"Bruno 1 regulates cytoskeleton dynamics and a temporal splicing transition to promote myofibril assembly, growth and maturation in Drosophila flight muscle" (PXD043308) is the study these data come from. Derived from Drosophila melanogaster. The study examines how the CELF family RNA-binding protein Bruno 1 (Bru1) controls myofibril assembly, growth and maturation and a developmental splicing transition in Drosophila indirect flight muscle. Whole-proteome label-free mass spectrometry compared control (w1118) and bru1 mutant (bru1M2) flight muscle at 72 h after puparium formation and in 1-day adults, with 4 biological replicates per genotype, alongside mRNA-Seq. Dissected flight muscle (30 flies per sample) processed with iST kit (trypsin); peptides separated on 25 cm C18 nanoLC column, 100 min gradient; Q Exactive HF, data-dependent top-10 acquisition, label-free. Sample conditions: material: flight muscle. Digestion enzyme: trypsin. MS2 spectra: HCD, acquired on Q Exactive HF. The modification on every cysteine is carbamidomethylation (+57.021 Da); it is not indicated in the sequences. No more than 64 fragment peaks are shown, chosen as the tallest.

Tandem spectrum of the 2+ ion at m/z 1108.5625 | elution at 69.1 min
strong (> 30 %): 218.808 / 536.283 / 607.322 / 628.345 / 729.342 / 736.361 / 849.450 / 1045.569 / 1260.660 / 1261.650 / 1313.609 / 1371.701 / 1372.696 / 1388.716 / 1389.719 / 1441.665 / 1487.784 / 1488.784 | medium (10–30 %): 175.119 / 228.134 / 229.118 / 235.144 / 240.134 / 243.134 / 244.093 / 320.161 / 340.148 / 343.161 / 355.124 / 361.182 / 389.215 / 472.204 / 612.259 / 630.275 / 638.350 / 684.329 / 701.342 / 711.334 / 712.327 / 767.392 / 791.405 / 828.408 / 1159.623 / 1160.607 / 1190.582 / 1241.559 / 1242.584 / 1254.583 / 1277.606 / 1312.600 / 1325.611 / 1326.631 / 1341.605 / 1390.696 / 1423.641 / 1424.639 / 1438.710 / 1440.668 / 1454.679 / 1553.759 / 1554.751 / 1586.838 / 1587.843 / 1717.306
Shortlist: {"GSLEDQVVQTNPVLEAFGNAK": "very high"}
Modifications: none
Formula: C96H154N26O34
Theoretical neutral mass: 2215.1121 Da
Precursor mass error: -0.7 ppm
Ion assignments: 389.215 y4, 536.283 y5, 607.322 y6, 736.361 y7, 849.450 y8, 1045.569 y10, 1159.623 y11, 1260.660 y12, 1388.716 y13, 1487.784 y14, 1586.838 y15, 630.275 b6, 729.342 b7, 828.408 b8, 1371.701 y13-NH3, 240.134 b3-H2O, 612.259 b6-H2O, 711.334 b7-H2O, 712.327 b7-NH3, 701.342 a7, 343.161 int. DQV, 472.204 int. EDQV, 1372.696 y13-NH3 iso1, 1389.719 y13 iso1, 1488.784 y14 iso1, 1587.843 y15 iso1
Probably mixed in: DLYANSVLSGGTTM(+15.99)YPGIADR (2+, m/z 1109.04): 175.119 y1, 229.118 b2, 361.182 y3, 628.345 y6, 791.405 y7, 1254.583 y12, 1341.605 y13, 1553.759 y15